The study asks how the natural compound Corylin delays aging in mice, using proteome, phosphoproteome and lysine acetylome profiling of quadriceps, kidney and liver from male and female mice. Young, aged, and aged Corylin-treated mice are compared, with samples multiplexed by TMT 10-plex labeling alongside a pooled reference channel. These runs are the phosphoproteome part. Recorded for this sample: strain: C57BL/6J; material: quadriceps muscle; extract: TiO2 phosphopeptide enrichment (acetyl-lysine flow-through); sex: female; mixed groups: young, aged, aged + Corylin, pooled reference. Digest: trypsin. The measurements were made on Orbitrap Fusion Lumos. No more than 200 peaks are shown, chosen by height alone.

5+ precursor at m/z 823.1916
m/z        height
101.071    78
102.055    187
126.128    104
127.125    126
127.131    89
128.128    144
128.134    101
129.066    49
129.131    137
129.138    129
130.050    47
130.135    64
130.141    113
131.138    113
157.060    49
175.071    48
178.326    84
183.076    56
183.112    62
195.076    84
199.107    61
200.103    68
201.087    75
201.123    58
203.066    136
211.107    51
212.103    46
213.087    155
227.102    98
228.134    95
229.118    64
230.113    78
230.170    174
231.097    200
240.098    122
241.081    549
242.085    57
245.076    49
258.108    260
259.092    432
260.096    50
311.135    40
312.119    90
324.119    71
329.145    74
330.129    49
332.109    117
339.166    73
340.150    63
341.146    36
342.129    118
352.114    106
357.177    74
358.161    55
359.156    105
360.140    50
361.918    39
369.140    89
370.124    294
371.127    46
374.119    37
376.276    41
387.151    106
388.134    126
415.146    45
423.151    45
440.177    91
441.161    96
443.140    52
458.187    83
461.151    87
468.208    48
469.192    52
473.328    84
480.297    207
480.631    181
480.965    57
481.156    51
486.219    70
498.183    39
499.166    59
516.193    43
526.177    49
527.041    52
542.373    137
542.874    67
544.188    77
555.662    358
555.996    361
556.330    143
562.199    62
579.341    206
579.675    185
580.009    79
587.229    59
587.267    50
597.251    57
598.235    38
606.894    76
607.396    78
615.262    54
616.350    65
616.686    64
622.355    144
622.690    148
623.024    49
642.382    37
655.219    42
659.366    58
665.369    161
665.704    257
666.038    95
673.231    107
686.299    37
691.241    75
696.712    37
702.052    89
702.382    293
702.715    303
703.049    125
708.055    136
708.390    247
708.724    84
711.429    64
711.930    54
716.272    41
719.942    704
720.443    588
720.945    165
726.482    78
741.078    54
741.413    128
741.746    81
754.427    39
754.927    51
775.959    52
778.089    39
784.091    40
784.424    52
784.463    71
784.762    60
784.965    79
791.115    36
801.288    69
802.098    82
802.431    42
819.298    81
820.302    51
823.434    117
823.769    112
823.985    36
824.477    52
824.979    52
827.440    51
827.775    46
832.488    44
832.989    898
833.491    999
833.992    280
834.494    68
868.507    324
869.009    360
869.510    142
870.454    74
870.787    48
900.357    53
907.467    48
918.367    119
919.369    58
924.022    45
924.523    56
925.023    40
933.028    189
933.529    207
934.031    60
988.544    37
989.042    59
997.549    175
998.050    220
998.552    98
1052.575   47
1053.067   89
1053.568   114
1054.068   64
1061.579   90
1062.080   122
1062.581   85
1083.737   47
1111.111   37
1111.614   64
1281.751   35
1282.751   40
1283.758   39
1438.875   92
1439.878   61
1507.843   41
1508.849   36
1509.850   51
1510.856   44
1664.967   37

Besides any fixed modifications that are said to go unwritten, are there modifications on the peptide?
Yes, the peptide bears a TMT 6/10/11-plex tag on K27 and a TMT 6/10/11-plex tag on K31.

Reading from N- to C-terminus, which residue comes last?
K, lysine.

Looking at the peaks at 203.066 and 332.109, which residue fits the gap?
A gap of 129.043 fits glutamate (E), residue mass 129.043.

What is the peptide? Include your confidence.
SDEETEQVEEEAQEEEVQEEAPEPEEK[TMT6plex]PRPK[TMT6plex], 99%

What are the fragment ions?
101.07: imm(Q)
102.06: imm(E)
126.13: reporter ion
127.13: reporter ion
127.13: reporter ion
128.13: reporter ion
128.13: reporter ion
129.13: reporter ion
129.14: reporter ion
130.14: reporter ion
130.14: reporter ion
131.14: reporter ion
175.07: a(2)
183.08: int EA-H2O
199.11: int PE-CO
200.10: int AQ
201.09: int EA
201.12: int VE-CO
203.07: b(2)
211.11: int VE-H2O
213.09: int ET-H2O
227.10: int PE
228.13: int QV
229.12: int VE
230.11: int EQ-CO
230.17: cleaved tag
231.10: int ET
240.10: int EQ-H2O
241.08: int EE-H2O
242.09: int EE-H2O M+1
245.08: int DE
258.11: int EQ
259.09: int EE
260.10: int EE M+1
311.14: int EAQ-H2O
312.12: int EEA-H2O
329.15: int EAQ
330.13: int EEA
332.11: b(3)
339.17: int EQV-H2O
340.15: int VEE-H2O
341.15: int TEQ-H2O
342.13: int EET-H2O
357.18: int EQV
358.16: int VEE
359.16: int TEQ
360.14: int EET
361.92: y(5)+++
369.14: int QEE-H2O
370.12: int EEE-H2O
371.13: int EEE-H2O M+1
374.12: int DEE
376.28: y(1)
387.15: int QEE
388.13: int EEE
443.14: b(4)-H2O
458.19: int EEAQ
461.15: b(4)
473.33: y(2)
480.30: y(8)+++
480.63: y(8)+++ M+1
480.97: y(8)+++ M+2
486.22: int EQVE
516.19: int QEEE
542.37: y(5)++
542.87: y(5)++ M+1
544.19: b(5)-H2O
555.66: y(10)+++
556.00: y(10)+++ M+1
556.33: y(10)+++ M+2
562.20: b(5)
579.34: y(11)+++
579.68: y(11)+++ M+1
580.01: y(11)+++ M+2
606.89: y(6)++
607.40: y(6)++ M+1
616.35: int EEK[TMT6plex]
622.36: y(12)+++
622.69: y(12)+++ M+1
623.02: y(12)+++ M+2
665.37: y(13)+++
665.70: y(13)+++ M+1
666.04: y(13)+++ M+2
673.23: b(6)-H2O
691.24: b(6)
708.06: y(14)+++
708.39: y(14)+++ M+1
708.72: y(14)+++ M+2
711.43: y(8)-NH3++
711.93: y(8)-NH3++ M+1
719.94: y(8)++
720.44: y(8)++ M+1
720.95: y(8)++ M+2
726.48: y(4)
741.08: y(15)+++
741.41: y(15)+++ M+1
741.75: y(15)+++ M+2
784.09: y(16)+++
784.42: y(16)+++ M+1
784.46: y(9)++
784.76: y(16)+++ M+2
784.97: y(9)++ M+1
801.29: b(7)-H2O
819.30: b(7)
820.30: b(7) M+1
832.99: y(10)++
833.49: y(10)++ M+1
833.99: y(10)++ M+2
834.49: y(10)++ M+3
868.51: y(11)++
869.01: y(11)++ M+1
869.51: y(11)++ M+2
900.36: b(8)-H2O
918.37: b(8)
919.37: b(8) M+1
924.02: y(12)-H2O++
924.52: y(12)-NH3++
925.02: y(12)-NH3++ M+1
933.03: y(12)++
933.53: y(12)++ M+1
934.03: y(12)++ M+2
988.54: y(13)-H2O++
989.04: y(13)-NH3++
997.55: y(13)++
998.05: y(13)++ M+1
998.55: y(13)++ M+2
1052.58: y(14)-H2O++
1053.07: y(14)-NH3++
1053.57: y(14)-NH3++ M+1
1054.07: y(14)-NH3++ M+2
1061.58: y(14)++
1062.08: y(14)++ M+1
1062.58: y(14)++ M+2
1083.74: y(5)
1111.11: y(15)++
1111.61: y(15)++ M+1
1438.88: y(8)
1439.88: y(8) M+1
1664.97: y(10)

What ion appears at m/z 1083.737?
What appears at m/z 1083.737 is y(5), namely the last 5 residues (KPRPK), charge 1+.